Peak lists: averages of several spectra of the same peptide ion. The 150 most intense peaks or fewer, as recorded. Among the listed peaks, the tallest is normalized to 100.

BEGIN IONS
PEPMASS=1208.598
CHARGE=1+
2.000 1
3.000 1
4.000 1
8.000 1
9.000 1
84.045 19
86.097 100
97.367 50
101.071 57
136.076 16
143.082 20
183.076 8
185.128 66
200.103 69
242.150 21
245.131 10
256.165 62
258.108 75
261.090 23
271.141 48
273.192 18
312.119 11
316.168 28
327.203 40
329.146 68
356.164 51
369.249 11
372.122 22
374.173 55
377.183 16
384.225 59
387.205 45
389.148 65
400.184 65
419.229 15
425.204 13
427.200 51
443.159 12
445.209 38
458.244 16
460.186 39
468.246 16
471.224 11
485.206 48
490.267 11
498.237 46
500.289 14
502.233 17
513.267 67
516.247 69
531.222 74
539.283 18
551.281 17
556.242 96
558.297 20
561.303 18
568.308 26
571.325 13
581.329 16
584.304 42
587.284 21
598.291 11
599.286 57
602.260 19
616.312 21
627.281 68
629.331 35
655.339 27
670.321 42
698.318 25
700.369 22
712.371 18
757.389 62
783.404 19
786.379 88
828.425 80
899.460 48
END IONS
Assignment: LAAQEMLAAYAG
ID confidence: confident, 99%
Theoretical neutral mass: 1207.5907 Da; Matched intensity: 47%; Backbone bonds with an ion: 7 of 11; Organism: Escherichia coli
What each peak is:
86.097 → imm. L/I
828.425 → b8
329.146 → internal AQE
627.281 → b6-NH3
513.267 → b5
185.128 → b2
389.148 → internal QEM
400.184 → internal AAQE
757.389 → b7
256.165 → b3
384.225 → b4
101.071 → imm. Q
374.173 → internal EML
356.164 → internal EML-H2O
899.460 → b9
271.141 → internal AAQ
387.205 → internal MLAA
460.186 → internal AQEM
445.209 → internal EMLA
316.168 → internal MLA
84.045 → imm. E-H2O
502.233 → internal QEML
136.076 → imm. Y
377.183 → internal AAYA
419.229 → internal LAAY

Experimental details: Taxon: Escherichia coli. MS/MS fragmentation: HCD.